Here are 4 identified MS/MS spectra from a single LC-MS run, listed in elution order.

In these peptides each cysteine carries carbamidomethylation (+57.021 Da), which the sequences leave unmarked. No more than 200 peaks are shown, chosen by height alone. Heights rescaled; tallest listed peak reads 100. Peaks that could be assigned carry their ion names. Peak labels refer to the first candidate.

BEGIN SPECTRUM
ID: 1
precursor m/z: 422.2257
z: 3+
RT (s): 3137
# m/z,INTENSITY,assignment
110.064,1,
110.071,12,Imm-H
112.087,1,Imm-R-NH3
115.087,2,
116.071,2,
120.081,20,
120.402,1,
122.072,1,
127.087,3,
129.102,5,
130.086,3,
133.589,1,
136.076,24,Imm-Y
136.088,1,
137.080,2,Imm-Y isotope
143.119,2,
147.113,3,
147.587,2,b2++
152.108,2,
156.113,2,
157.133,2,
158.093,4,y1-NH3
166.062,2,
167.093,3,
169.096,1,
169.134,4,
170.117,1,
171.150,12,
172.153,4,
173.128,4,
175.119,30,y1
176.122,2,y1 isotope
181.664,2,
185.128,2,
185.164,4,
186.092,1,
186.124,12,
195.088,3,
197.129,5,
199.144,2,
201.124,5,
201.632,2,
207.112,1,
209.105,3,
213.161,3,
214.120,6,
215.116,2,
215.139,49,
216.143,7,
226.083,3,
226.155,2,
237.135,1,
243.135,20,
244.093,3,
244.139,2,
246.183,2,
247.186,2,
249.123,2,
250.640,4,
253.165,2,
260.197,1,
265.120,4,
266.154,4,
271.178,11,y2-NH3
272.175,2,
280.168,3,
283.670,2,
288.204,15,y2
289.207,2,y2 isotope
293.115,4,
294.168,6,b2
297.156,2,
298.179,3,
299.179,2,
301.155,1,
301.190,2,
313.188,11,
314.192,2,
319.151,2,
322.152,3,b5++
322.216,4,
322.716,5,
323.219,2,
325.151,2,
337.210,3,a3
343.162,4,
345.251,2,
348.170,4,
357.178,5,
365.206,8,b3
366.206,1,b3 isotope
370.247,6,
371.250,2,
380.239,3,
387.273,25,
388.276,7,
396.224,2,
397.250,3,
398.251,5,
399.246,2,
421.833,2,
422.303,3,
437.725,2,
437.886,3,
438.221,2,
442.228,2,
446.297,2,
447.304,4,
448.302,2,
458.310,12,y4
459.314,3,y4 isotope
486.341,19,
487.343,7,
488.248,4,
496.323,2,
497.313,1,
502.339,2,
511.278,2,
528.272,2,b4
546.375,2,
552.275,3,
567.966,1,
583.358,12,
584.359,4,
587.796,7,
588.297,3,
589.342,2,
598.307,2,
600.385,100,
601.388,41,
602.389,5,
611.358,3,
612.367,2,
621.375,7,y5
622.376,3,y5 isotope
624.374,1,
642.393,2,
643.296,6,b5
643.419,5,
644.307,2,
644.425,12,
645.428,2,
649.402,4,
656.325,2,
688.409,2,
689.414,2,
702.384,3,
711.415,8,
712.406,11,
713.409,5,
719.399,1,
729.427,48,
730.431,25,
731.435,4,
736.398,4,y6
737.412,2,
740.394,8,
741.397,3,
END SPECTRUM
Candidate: RHAYDYGLIR with an M+1 precursor (0.99)
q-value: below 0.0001
Precursor neutral mass: 1263.655 Da (M+1 peak)

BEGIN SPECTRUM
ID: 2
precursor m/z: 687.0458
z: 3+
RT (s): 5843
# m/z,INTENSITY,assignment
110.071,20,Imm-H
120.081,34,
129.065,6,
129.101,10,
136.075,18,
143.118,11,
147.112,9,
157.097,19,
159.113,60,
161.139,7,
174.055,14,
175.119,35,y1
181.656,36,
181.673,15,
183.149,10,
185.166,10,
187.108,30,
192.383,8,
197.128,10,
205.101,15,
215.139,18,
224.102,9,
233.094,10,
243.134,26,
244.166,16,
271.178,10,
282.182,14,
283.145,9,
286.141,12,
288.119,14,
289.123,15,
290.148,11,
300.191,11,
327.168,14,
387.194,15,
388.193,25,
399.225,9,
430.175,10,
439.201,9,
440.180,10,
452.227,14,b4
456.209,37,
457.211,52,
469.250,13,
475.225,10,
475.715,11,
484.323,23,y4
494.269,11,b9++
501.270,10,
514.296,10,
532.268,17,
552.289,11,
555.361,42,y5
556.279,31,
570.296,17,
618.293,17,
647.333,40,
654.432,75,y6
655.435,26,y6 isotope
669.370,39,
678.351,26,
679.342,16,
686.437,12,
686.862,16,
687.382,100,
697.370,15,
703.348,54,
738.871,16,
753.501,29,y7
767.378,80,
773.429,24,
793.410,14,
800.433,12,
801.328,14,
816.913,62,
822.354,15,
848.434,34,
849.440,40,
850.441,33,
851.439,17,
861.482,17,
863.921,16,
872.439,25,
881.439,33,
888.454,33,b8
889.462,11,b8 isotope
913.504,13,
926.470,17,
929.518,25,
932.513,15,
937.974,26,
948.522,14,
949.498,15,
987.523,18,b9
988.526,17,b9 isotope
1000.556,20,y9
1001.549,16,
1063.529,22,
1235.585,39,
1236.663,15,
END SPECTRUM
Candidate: SNLHPLPEVASCVVAPLVR with an M+1 precursor (0.99)
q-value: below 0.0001
Precursor neutral mass: 2058.116 Da (M+1 peak)

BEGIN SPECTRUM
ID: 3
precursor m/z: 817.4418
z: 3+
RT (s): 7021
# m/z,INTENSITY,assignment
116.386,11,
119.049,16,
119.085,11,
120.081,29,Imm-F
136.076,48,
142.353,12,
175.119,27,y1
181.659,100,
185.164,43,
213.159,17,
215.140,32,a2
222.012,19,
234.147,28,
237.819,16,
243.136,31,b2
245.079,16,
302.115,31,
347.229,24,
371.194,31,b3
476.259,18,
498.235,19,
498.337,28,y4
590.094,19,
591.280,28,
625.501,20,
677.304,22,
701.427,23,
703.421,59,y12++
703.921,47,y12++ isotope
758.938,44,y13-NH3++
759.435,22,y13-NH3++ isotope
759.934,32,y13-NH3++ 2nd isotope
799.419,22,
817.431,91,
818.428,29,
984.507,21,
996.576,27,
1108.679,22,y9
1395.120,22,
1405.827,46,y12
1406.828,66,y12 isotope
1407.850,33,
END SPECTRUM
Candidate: LEQLDWMQPTVLVNHFPLLR with an M+1 precursor (0.90)
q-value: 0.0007
Precursor neutral mass: 2449.304 Da (M+1 peak)

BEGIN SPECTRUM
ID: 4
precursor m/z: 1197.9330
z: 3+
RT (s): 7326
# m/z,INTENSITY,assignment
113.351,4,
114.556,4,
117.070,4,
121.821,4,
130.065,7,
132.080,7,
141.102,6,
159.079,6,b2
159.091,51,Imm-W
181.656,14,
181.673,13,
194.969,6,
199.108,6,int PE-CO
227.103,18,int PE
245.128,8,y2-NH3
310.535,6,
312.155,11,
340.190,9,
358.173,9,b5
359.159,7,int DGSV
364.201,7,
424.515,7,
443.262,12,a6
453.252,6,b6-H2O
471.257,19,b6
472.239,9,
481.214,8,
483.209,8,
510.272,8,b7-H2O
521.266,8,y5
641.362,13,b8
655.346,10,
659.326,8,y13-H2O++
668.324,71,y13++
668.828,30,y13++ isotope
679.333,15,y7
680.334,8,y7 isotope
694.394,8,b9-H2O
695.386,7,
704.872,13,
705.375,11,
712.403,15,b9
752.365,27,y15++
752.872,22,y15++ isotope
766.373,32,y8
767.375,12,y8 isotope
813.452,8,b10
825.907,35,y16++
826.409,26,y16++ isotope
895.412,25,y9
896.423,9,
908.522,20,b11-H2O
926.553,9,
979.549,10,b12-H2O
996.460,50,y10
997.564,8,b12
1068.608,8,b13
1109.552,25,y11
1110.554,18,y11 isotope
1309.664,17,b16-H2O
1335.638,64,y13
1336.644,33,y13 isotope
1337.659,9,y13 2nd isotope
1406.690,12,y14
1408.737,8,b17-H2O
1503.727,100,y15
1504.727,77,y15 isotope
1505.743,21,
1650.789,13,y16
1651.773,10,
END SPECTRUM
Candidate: TGAAGIGLATLAADGSVLDTWFPAPELTESGTSATSR (0.99)
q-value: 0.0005
Precursor neutral mass: 3590.777 Da
Termini: one end was not made by the enzyme

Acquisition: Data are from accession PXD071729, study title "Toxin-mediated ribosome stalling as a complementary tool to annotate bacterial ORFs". The sample comes from Mycobacterium tuberculosis H37Rv. The enzyme used for digestion was trypsin. These spectra were measured on Orbitrap Eclipse.